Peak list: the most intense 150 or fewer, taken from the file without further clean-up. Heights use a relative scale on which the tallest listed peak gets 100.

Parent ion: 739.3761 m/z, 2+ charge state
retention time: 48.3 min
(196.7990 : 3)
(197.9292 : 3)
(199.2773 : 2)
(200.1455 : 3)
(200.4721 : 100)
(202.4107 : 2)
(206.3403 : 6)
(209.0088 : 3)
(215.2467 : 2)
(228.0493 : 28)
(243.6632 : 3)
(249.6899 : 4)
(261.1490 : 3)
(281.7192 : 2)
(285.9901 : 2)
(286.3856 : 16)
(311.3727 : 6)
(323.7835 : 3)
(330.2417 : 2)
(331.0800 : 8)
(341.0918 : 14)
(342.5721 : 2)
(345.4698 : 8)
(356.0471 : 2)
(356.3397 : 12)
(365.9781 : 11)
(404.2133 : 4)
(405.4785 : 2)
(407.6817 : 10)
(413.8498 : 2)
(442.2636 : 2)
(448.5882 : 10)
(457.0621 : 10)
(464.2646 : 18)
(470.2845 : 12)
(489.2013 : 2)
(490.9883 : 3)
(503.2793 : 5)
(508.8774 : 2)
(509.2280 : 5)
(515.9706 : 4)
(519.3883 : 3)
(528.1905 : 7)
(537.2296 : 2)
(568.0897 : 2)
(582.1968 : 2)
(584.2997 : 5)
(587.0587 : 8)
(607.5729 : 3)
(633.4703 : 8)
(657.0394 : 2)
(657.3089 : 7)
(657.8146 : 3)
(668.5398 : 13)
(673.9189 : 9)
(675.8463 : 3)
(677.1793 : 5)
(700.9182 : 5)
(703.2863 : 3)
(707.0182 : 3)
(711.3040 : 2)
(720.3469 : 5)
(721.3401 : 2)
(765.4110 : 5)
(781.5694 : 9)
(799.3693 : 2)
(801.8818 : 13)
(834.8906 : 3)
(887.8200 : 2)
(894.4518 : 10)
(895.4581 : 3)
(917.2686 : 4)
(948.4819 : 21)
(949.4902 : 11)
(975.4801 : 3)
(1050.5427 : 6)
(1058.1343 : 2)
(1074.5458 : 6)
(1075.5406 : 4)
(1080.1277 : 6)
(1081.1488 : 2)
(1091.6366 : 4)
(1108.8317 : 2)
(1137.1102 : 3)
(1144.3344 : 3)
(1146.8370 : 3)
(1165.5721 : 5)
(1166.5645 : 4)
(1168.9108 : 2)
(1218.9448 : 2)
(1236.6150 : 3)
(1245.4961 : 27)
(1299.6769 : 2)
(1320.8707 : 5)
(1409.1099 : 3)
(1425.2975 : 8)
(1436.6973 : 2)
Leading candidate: GAIADGVEYVVEAGK [80%]; alternatively anything else [20%]
Measured neutral mass: 1476.738 Da
Ions assigned:
404.2133: y4
503.2793: y5
765.4110: y7
894.4518: y8
1050.5427: y10
1165.5721: y11
1236.6150: y12
584.2997: b7
975.4801: b10
1074.5458: b11
895.4581: y8 iso1
1075.5406: b11 iso1

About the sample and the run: The material is from Bombyx mori. Protease: trypsin. For these measurements the instrument was LTQ Orbitrap.